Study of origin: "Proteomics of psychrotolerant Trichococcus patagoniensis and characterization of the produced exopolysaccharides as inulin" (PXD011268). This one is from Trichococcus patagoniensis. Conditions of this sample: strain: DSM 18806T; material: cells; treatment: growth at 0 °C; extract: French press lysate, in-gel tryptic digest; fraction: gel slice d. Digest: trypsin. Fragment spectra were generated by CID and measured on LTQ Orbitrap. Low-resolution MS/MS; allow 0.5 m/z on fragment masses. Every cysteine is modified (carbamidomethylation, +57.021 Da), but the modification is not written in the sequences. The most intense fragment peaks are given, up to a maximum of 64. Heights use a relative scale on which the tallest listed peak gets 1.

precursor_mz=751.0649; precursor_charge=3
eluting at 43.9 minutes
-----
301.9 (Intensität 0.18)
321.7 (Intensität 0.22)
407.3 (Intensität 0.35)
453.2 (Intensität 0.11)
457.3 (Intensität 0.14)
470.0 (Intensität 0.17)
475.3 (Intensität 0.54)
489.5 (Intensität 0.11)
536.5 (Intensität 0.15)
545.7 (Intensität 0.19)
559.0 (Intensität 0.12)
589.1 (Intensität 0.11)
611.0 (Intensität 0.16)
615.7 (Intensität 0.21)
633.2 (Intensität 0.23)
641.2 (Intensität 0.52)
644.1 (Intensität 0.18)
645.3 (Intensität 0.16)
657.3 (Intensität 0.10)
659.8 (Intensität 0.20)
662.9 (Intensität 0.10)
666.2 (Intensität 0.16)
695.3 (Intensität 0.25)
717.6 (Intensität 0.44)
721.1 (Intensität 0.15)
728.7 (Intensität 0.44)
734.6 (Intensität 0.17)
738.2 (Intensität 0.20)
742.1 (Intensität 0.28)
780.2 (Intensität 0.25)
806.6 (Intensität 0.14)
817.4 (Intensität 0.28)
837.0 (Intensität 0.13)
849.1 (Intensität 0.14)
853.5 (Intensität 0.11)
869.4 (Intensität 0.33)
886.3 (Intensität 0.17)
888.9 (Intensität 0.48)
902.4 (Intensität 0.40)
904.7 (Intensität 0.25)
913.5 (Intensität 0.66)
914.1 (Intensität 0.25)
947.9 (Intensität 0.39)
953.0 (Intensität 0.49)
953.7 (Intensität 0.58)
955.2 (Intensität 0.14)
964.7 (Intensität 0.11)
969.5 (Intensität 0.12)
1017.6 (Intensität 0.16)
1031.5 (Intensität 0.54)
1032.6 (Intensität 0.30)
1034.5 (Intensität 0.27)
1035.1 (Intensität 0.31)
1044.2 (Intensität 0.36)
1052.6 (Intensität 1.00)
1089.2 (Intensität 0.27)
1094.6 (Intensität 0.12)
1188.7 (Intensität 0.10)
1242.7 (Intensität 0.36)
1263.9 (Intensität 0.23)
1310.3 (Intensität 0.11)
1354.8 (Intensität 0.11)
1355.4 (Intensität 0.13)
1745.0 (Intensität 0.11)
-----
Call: KM(ox)LADLAVTDAAAFTAVAEQAK [90%]
Modified residues: oxidation on M2 | Molecular formula: C98H163N25O33S | Calculated mass: 2250.1566 Da | Precursor error: +7.2 ppm | Bonds covered: 6 of 21 | Protein: Large ribosomal subunit protein bL20 (rplT, A0A2T5IQY7) | Protein positions: 93-114 | Protein's organism: Trichococcus patagoniensis | Order not shown by the fragments: K1-D10, T15-V17, Q20-K22
Marked peaks:
953.7: b19²⁺
475.3: y4
888.9: b18²⁺
717.6: b14²⁺
1044.2: b21-H2O²⁺
817.4: y8
1017.6: b20²⁺ or y10-H2O
457.3: y4-H2O
589.1: y12²⁺
853.5: b17²⁺
964.7: y9